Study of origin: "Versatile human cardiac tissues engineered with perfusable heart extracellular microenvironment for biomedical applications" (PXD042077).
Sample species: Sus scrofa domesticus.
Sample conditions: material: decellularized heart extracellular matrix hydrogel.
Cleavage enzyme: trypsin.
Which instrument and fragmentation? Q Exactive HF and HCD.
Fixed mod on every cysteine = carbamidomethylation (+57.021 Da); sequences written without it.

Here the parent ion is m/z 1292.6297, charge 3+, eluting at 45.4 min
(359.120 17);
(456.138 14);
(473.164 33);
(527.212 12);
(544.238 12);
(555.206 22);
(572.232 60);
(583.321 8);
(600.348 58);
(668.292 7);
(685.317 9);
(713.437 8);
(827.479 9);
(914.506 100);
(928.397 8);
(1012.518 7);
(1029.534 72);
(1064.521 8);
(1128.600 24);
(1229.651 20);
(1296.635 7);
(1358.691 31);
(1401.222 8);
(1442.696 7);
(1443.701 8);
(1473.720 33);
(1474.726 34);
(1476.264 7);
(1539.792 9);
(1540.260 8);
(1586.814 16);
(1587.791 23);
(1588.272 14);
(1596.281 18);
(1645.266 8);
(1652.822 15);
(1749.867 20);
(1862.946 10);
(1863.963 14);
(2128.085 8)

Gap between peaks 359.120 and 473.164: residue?
The residue mass of asparagine (N) is 114.043, which matches the gap of 114.044.

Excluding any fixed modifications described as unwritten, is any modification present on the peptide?
Yes. Mods: deamidation on N25.

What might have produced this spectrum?
DNENVINEFSSELEKHQLYIDETVN(deam)SNIPTNLR (confident, 98%)

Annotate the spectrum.
  600.348 y5
  713.437 y6
  827.479 y7
  914.506 y8
  1029.534 y9
  1128.600 y10
  1229.651 y11
  1358.691 y12
  1473.720 y13
  1586.814 y14
  1749.867 y15
  1862.946 y16
  2128.085 y18
  1474.726 y25²⁺
  1596.281 y27²⁺
  1652.822 y28²⁺
  359.120 b3
  473.164 b4
  572.232 b5
  685.317 b6
  928.397 b8
  583.321 y5-NH3
  1012.518 y9-NH3
  456.138 b4-NH3
  555.206 b5-NH3
  668.292 b6-NH3
  544.238 a5
  1863.963 y16 M+1